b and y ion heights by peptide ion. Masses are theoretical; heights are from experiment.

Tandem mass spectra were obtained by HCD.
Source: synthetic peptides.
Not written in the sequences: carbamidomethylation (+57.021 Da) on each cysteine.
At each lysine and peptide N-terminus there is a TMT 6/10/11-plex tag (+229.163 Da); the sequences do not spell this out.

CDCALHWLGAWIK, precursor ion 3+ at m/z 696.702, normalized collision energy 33
376.276 29 y1
489.360 23 y2
493.723 100 b6(2+)
505.228 4 b2
551.834 1 y7(2+)
586.763 51 b7(2+)
620.364 6 y8(2+)
643.305 23 b8(2+)
665.258 3 b3
671.815 25 b9(2+)
675.439 27 y3
676.906 1 y9(2+)
707.334 18 b10(2+)
736.296 14 b4
746.476 12 y4
800.374 4 b11(2+)
803.498 62 y5
849.380 50 b5
856.916 1 b12(2+)
916.582 31 y6
986.439 11 b6
1102.661 12 y7
1239.720 1 y8

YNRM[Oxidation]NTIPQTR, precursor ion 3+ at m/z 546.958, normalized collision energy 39
175.119 34 y1
251.143 14 y4(2+)
276.167 3 y2
332.192 17 b3(2+)
393.234 9 b1
404.225 14 y3
501.278 100 y4
507.276 11 b2
513.255 11 b6(2+)
569.797 11 b7(2+)
614.362 14 y5
682.353 6 b9(2+)
715.410 9 y6
829.453 9 y7

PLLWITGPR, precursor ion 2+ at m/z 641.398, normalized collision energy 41
175.119 21 y1
272.172 19 y2
327.223 4 b1
329.193 19 y3
430.241 16 y4
440.307 58 b2
543.325 15 y5
553.391 100 b3
729.404 28 y6
739.470 68 b4
842.488 24 y7
852.555 22 b5
953.602 8 b6
955.572 14 y8
1010.624 6 b7

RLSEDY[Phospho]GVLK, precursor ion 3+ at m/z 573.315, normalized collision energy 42
193.639 14 b1(2+)
245.184 1 y2(2+)
250.181 2 b2(2+)
293.697 7 b3(2+)
358.219 14 b4(2+)
376.276 70 y1
386.271 9 b1
415.732 100 b5(2+)
489.360 76 y2
499.355 4 b2
537.247 18 b6(2+)
565.758 24 b7(2+)
586.387 2 b3
588.428 9 y3
615.292 7 b8(2+)
645.450 19 y4
671.834 2 b9(2+)
715.430 4 b4
830.457 10 b5
888.479 6 y5
1003.506 2 y6
1130.508 4 b7
1132.549 1 y7
1229.577 2 b8

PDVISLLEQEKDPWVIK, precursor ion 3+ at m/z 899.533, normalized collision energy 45
376.276 55 y1
442.250 100 b2
489.360 29 y2
541.318 37 b3
588.428 13 y3
654.402 22 b4
741.434 25 b5
774.508 5 y4
854.518 14 b6
871.560 33 y5
913.519 6 b12(2+)
967.603 9 b7
1096.645 9 b8
1224.704 5 b9
1353.746 4 b10